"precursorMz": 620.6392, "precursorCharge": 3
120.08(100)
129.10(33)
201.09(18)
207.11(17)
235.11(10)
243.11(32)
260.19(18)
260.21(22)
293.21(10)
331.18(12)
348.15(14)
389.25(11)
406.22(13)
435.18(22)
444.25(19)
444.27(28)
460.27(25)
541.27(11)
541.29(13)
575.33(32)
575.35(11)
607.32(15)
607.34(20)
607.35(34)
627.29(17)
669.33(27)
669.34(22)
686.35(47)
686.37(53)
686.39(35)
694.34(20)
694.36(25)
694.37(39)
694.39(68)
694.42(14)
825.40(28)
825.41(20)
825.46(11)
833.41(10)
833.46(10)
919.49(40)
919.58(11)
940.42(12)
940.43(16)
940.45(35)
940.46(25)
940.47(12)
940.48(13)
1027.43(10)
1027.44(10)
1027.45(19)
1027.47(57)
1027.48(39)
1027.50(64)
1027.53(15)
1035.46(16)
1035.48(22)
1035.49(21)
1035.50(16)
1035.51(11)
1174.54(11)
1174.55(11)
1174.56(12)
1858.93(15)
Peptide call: KMALNQFSDMSFAEIK
Conf.: firm
Mods: none
Molecular formula: C82H130N20O25S2
Precursor mass error: +0.0 ppm
Share of listed intensity explained: 39%
Backbone bonds with an ion: 11 of 15
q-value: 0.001
Organism: Homo sapiens
Observed mass: 1858.896 Da
Ion assignments: 120.08 is imm. F | 129.10 is y1-18 | 243.11 is b2-17 | 260.19 is y2 | 331.18 is b3 | 348.15 is internal FAE | 389.25 is y3 | 444.27 is b4 | 460.27 is y4 | 541.29 is b5-17 | 607.35 is y5 | 627.29 is b11^2 | 669.34 is b6-17 | 686.37 is b6 | 694.37 is y6 | 825.41 is y7 | 833.41 is b7 | 940.45 is y8 | 1027.48 is y9 | 1035.49 is b9 | 1174.54 is y10

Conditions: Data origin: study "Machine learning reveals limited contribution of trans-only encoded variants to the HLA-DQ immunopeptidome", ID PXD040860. The sample was obtained from Homo sapiens. The sample: run type: fraction series; strain: IHW09004; material: HLA-homozygous B lymphoblastoid cells; medium: RPMI with 15% fetal bovine serum and sodium pyruvate; extract: HLA-DQ-bound peptides (SPVL3 antibody affinity eluate); fraction: RP-HPLC fraction 24. The peptides under study were measured in the absence of a protease digestion step. Data acquired on TripleTOF 5600.